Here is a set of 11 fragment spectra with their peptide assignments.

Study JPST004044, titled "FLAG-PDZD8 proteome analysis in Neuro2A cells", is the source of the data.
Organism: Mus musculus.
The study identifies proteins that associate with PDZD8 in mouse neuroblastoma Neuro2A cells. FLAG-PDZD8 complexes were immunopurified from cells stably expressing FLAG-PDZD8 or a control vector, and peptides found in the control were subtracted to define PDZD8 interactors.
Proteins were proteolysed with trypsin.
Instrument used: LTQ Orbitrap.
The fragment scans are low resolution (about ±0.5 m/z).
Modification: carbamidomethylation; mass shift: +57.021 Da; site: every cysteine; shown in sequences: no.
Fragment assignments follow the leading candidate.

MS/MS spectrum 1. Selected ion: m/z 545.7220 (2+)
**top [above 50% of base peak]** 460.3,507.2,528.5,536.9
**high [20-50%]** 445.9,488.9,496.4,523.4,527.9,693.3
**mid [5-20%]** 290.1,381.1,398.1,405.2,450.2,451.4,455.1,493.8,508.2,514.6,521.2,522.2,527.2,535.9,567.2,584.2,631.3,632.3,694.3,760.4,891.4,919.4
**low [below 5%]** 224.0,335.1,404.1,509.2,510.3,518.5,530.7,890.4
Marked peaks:
* 290.1 = y2 +DR
* 450.2 = y3 +C
* 507.2 = y4 +G
* 693.3 = y5 +W
* 919.4 = y7 +PE
* 460.3 = y7++
* 488.9 = y8++ +G
* 398.1 = b4
* 584.2 = b5 +W
* 451.4 = y7-H2O++
* 381.1 = b4-NH3
* 567.2 = b5-NH3
* 536.9 = parent-H2O++
* 508.2 = y4 M+1
* 694.3 = y5 M+1
First choice: NGPEWGCDR, probability 0.99
Modified residues: only the fixed ones
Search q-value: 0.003

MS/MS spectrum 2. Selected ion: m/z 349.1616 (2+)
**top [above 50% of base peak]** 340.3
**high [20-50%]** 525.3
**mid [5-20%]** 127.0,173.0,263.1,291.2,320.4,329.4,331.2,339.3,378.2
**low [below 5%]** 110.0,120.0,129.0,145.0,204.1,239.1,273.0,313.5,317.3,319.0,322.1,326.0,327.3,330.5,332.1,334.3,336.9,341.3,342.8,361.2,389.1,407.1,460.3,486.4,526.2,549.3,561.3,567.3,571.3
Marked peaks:
* 204.1 = y2 +GK
* 291.2 = y3 +S
* 378.2 = y4 +S
* 525.3 = y5 +F
* 263.1 = y5++
* 173.0 = b2 +GD
* 407.1 = b4 +FS
* 361.2 = y4-NH3
* 389.1 = b4-H2O
* 145.0 = a2
* 340.3 = parent-H2O++
* 120.0 = imm F
* 526.2 = y5 M+1
First choice: GDFSSGK, probability 0.95
Modified residues: none
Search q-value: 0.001

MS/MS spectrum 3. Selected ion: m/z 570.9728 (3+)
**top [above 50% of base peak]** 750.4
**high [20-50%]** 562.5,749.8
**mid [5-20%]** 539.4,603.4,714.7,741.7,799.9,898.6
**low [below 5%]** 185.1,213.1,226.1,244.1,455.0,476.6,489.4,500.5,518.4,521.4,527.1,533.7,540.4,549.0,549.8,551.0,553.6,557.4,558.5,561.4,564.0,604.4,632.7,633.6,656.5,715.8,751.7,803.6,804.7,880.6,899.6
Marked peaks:
* 518.4 = y4
* 455.0 = y7++ +FNE
* 714.7 = y11++
* 749.8 = y12++ +A
* 799.9 = y13++ +V
* 213.1 = b2 +IV
* 185.1 = a2
First choice: IVAYLKDFNEDQKK, probability 0.90
Modified residues: none
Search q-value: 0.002

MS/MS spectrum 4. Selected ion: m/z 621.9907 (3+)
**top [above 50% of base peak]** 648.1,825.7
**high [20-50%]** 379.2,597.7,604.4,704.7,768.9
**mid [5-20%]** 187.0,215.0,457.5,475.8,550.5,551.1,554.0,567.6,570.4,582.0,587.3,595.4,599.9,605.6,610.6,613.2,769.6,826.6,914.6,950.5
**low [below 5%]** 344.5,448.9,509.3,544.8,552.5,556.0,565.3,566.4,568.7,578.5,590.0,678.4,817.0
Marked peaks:
* 950.5 = y9
* 475.8 = y9++
* 554.0 = y10++ +R
* 648.1 = y12++ +TS
* 704.7 = y13++ +I
* 768.9 = y14++ +E
* 825.7 = y15++ +L
* 215.0 = b2 +TI
* 457.5 = b4 +LE
* 914.6 = b8
* 552.5 = b5-H2O
* 448.9 = b8-H2O++
* 187.0 = a2
* 570.4 = b5 or b10++
* 597.7 = y11++ or b11-NH3++
First choice: TILEITSRPQASSSAM[+15.9949]R, probability 0.99
Modified residues: oxidation on M16
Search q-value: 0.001

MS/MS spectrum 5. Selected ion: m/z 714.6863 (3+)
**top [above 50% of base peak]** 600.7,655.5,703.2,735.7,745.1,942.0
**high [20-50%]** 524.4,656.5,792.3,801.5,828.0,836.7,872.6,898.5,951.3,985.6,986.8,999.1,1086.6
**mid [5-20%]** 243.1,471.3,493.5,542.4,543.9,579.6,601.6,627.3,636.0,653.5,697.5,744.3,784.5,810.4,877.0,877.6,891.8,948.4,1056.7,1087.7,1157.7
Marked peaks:
* 524.4 = y4
* 653.5 = y5 +E
* 784.5 = y6 +M
* 898.5 = y7 +N
* 1086.6 = y9 +TS
* 543.9 = y9++
* 636.0 = y11++ +LA
* 744.3 = y13++ +GC
* 836.7 = y15++ +AL
* 471.3 = b4
* 542.4 = b5 +A
* 655.5 = b6 +L
* 872.6 = b8 +GC
* 1056.7 = b10 +LA
* 891.8 = b16++
* 948.4 = b17++ +L
* 493.5 = b9++ or y8++
* 579.6 = y10++ or b11++
* 985.6 = y8 or b9
* 1157.7 = y10 or b11
* 656.5 = b6 M+1
* 1087.7 = y9 M+1
First choice: LEEVALGCLATSNMEYLTK, probability 0.99
Modified residues: only the fixed ones
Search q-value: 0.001

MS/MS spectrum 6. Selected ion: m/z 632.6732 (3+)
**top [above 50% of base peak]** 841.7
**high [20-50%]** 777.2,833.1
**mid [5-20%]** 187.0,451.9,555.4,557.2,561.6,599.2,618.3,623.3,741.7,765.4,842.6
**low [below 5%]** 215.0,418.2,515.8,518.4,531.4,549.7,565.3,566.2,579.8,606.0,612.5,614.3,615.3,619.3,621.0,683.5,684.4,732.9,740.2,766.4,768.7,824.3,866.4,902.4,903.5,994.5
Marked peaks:
* 418.2 = y4
* 531.4 = y5 +L
* 618.3 = y6 +S
* 765.4 = y7 +F
* 902.4 = y8 +H
* 451.9 = y8++
* 515.8 = y9++ +K
* 565.3 = y10++ +V
* 684.4 = y12++ +TH
* 741.7 = y13++ +N
* 777.2 = y14++ +A
* 841.7 = y15++ +E
* 561.6 = y15+++
* 599.2 = y16+++ +L
* 215.0 = b2 +TL
* 866.4 = b8
* 994.5 = b9 +K
* 683.5 = b12++ +HFS
* 833.1 = y15-NH3++
* 555.4 = y15-H2O+++
* 619.3 = y6 M+1
* 903.5 = y8 M+1
First choice: TLEANTHVKHFSLAATR, probability 0.99
Modified residues: none
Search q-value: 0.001

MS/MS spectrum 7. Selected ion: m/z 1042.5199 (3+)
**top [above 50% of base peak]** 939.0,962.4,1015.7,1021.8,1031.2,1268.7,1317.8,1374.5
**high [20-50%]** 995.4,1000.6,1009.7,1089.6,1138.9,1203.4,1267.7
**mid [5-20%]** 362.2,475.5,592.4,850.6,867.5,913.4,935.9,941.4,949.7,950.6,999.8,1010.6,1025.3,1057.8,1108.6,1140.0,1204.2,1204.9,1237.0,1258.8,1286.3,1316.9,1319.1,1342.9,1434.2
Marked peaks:
* 1108.6 = y10
* 995.4 = y17++
* 1138.9 = y20++ +VST
* 1203.4 = y21++ +E
* 1267.7 = y22++ +E
* 999.8 = y26+++
* 592.4 = b5
* 850.6 = b7 +EE
* 949.7 = b8 +V
* 867.5 = b15++
* 1268.7 = b22++
* 1258.8 = y22-H2O++
* 362.2 = b3-H2O
* 1000.6 = b17-H2O++
* 475.5 = b8++ or b4-H2O
* 1009.7 = y9 or b17++
* 950.6 = b8 M+1
First choice: ELHLVEEVSTLPKEEHFVGQM[+15.9949]SLSENK, probability 0.90
Modified residues: oxidation on M21
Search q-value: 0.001

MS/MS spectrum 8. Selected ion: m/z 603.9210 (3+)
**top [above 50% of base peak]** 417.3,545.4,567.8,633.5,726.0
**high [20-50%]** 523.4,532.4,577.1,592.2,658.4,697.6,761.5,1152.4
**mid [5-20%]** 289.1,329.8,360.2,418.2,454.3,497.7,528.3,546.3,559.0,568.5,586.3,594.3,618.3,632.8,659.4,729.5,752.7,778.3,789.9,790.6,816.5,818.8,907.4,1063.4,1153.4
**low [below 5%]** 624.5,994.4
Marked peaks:
* 289.1 = y3 +GGR
* 360.2 = y4 +A
* 417.3 = y5 +G
* 545.4 = y6 +Q
* 658.4 = y7 +L
* 329.8 = y7++
* 729.5 = y8 +A
* 816.5 = y9 +S
* 618.3 = b5
* 778.3 = b6 +C
* 907.4 = b7 +E
* 454.3 = b7++
* 994.4 = b8 +S
* 497.7 = b8++
* 1152.4 = b10 +SA
* 577.1 = b10++
* 633.5 = b11++ +L
* 697.6 = b12++ +Q
* 726.0 = b13++ +G
* 761.5 = b14++ +A
* 789.9 = b15++ +G
* 818.8 = b16++ +G
* 528.3 = y6-NH3
* 1063.4 = b9-H2O
* 532.4 = b9-H2O++
* 567.8 = b10-H2O++
* 624.5 = b11-H2O++
* 418.2 = y5 M+1
* 546.3 = y6 M+1
* 659.4 = y7 M+1
* 1153.4 = b10 M+1
First choice: QEECACESSALQGAGGR, probability 0.99
Modified residues: only the fixed ones
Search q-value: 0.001

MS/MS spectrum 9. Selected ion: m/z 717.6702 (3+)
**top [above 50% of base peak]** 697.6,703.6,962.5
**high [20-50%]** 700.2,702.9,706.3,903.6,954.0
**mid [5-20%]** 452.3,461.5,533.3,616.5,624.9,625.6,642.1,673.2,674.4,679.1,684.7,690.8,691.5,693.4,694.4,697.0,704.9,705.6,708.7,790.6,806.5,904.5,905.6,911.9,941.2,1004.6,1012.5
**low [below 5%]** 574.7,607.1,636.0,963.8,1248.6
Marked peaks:
* 533.3 = y5
* 693.4 = y6 +C
* 806.5 = y7 +L
* 903.6 = y8 +P
* 452.3 = y8++
* 1004.6 = y9 +T
* 574.7 = b9++
* 1248.6 = b10 +T
* 624.9 = b10++
* 694.4 = y6 M+1
* 904.5 = y8 M+1
First choice: KCQEKCLAETPLCGATER, probability 0.90
Modified residues: only the fixed ones
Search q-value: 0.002

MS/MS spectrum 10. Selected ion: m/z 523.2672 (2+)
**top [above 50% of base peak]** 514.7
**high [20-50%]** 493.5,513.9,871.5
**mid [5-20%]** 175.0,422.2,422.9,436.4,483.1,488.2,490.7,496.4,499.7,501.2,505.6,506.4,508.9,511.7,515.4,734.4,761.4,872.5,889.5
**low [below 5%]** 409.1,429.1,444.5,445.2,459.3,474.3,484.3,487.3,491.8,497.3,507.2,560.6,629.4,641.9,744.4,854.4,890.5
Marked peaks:
* 175.0 = y1 +R
* 761.4 = y6
* 889.5 = y7 +Q
* 445.2 = y7++
* 734.4 = b6
* 871.5 = b7 +H
* 744.4 = y6-NH3
* 629.4 = b5-H2O
* 854.4 = b7-NH3
* 436.4 = b7++ or y7-H2O++
* 514.7 = parent-H2O++
* 890.5 = y7 M+1
First choice: RQQFSSHR, probability 0.98
Modified residues: none
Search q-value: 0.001

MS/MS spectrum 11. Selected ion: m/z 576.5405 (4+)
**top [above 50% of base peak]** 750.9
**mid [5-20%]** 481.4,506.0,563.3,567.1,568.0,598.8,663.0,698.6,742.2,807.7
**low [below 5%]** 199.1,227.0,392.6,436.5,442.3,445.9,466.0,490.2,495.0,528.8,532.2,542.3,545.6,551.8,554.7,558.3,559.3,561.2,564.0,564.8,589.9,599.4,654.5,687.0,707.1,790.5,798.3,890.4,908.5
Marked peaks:
* 506.0 = y9++
* 563.3 = y10++ +D
* 598.8 = y11++ +A
* 663.0 = y12++ +Q
* 698.6 = y13++ +A
* 908.5 = b9
* 890.4 = b9-H2O
First choice: VPLPPTDTSAQADPEAPEKPDK, probability 0.90
Modified residues: none
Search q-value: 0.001